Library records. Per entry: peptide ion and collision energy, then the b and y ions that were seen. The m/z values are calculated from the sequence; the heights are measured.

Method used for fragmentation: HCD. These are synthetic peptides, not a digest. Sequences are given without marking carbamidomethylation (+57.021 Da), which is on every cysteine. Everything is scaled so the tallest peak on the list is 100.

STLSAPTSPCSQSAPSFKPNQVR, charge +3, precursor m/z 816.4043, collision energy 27
pic 175.119 / 2 = y1
pic 189.087 / 7 = b2
pic 302.171 / 3 = b3
pic 389.203 / 7 = b4
pic 460.240 / 5 = b5
pic 536.799 / 3 = y9^2+
pic 613.342 / 11 = y5
pic 615.833 / 1 = y11^2+
pic 723.378 / 1 = y13^2+
pic 851.920 / 22 = y15^2+
pic 895.436 / 10 = y16^2+
pic 945.960 / 5 = y17^2+
pic 994.486 / 100 = y18^2+
pic 1030.005 / 10 = y19^2+
pic 1072.590 / 11 = y9
pic 1073.521 / 18 = y20^2+
pic 1130.063 / 3 = y21^2+
pic 1143.627 / 2 = y10
pic 1230.659 / 2 = y11
pic 1358.718 / 1 = y12
pic 1375.616 / 2 = b14

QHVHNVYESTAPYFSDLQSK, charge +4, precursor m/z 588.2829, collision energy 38
pic 147.113 / 71 = y1
pic 234.145 / 49 = y2
pic 266.125 / 7 = b2
pic 308.651 / 15 = b5^2+
pic 358.185 / 38 = b6^2+
pic 362.203 / 28 = y3
pic 365.193 / 6 = b3
pic 439.717 / 23 = b7^2+
pic 475.287 / 46 = y4
pic 502.252 / 8 = b4
pic 504.238 / 60 = b8^2+
pic 542.769 / 8 = y9^2+
pic 547.754 / 8 = b9^2+
pic 590.314 / 36 = y5
pic 598.278 / 24 = b10^2+
pic 616.295 / 23 = b5
pic 677.346 / 100 = y6
pic 715.363 / 44 = b6
pic 824.415 / 71 = y7
pic 878.427 / 26 = b7
pic 987.478 / 31 = y8
pic 1084.531 / 7 = y9

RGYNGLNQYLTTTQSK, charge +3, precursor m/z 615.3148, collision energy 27
pic 147.113 / 18 = y1
pic 234.145 / 8 = y2
pic 274.632 / 4 = b5^2+
pic 331.174 / 9 = b6^2+
pic 362.203 / 8 = y3
pic 388.196 / 14 = b7^2+
pic 452.225 / 32 = b8^2+
pic 463.251 / 16 = y4
pic 491.236 / 7 = b4
pic 533.757 / 20 = b9^2+
pic 548.258 / 55 = b5
pic 564.299 / 30 = y5
pic 590.299 / 3 = b10^2+
pic 640.823 / 3 = b11^2+
pic 661.342 / 56 = b6
pic 665.346 / 100 = y6
pic 741.870 / 3 = b13^2+
pic 775.385 / 31 = b7
pic 778.430 / 82 = y7
pic 849.416 / 3 = b15^2+
pic 903.443 / 60 = b8
pic 941.494 / 43 = y8
pic 1066.506 / 27 = b9
pic 1069.552 / 6 = y9
pic 1179.591 / 3 = b10
pic 1183.595 / 4 = y10

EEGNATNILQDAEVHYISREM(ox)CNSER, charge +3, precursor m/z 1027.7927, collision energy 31
pic 175.119 / 15 = y1
pic 259.092 / 8 = b2
pic 430.157 / 3 = b4
pic 501.194 / 12 = b5
pic 592.743 / 5 = y9^2+
pic 602.242 / 4 = b6
pic 649.285 / 8 = y10^2+
pic 665.267 / 3 = y5
pic 716.285 / 5 = b7
pic 730.816 / 8 = y11^2+
pic 799.346 / 14 = y12^2+
pic 811.376 / 15 = b15^2+
pic 829.369 / 9 = b8
pic 848.880 / 15 = y13^2+
pic 913.401 / 11 = y14^2+
pic 948.920 / 44 = y15^2+
pic 1006.433 / 36 = y16^2+
pic 1070.463 / 59 = y17^2+
pic 1127.005 / 100 = y18^2+
pic 1183.547 / 32 = y19^2+
pic 1209.056 / 34 = b21^2+
pic 1240.568 / 40 = y20^2+
pic 1291.092 / 42 = y21^2+
pic 1326.611 / 12 = y22^2+
pic 1412.143 / 8 = y24^2+